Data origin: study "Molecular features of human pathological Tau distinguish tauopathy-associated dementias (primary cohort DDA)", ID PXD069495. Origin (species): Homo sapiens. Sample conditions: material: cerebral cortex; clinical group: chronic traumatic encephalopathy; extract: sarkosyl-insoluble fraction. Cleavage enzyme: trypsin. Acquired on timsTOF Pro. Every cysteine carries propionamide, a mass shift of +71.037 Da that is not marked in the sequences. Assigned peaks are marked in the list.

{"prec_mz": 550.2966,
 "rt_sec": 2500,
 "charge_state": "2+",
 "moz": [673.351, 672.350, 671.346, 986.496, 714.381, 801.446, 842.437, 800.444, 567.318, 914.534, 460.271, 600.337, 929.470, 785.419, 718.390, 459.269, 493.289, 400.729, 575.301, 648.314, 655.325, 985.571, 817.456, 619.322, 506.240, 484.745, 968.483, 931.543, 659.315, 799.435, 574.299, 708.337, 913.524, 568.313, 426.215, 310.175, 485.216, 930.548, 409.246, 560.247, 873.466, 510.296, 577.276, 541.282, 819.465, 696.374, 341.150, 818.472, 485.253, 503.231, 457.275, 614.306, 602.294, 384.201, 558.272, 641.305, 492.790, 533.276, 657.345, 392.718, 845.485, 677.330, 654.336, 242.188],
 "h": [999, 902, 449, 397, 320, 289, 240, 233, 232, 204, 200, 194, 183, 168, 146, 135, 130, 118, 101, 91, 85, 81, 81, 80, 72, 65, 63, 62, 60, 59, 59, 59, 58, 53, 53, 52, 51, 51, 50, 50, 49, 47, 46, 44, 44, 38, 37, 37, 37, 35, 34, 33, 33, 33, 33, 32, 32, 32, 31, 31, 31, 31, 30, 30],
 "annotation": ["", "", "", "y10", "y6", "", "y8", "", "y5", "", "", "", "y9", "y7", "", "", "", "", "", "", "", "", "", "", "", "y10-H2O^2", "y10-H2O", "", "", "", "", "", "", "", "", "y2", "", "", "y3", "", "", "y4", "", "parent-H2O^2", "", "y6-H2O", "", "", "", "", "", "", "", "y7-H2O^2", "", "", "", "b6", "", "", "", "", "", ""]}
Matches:
#1 LGSGAFGTVYK | 0.99
Modified residues: none
Calculated mass: 1098.5710 Da
Observed mass: 1098.579 Da
Residues whose order the peaks leave open: Y10-K11